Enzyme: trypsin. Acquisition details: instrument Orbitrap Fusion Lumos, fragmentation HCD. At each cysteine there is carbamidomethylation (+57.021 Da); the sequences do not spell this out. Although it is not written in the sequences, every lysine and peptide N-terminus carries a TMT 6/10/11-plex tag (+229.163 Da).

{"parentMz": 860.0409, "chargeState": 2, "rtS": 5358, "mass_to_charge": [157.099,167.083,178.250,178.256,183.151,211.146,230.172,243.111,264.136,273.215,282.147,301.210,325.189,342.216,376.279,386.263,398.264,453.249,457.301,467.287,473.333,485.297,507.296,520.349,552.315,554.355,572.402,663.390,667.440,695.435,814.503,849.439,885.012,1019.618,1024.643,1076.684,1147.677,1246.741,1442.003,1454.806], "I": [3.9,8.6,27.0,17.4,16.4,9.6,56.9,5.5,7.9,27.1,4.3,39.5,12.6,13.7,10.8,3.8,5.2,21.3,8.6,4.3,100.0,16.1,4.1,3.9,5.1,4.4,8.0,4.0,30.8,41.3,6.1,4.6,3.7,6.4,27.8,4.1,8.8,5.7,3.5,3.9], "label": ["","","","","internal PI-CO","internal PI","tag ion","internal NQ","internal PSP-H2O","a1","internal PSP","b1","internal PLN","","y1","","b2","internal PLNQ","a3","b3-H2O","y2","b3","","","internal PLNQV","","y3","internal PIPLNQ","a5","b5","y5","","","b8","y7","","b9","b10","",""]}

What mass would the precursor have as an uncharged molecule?
With 1.00728 as the proton mass, (m/z − 1.00728) × 2 = 1718.067 Da.

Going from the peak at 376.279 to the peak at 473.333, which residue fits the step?
The observed gap, 97.054, agrees with the residue mass of proline (P), 97.053.

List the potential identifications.
  APSPIPLNQVPK (near certain, 99%)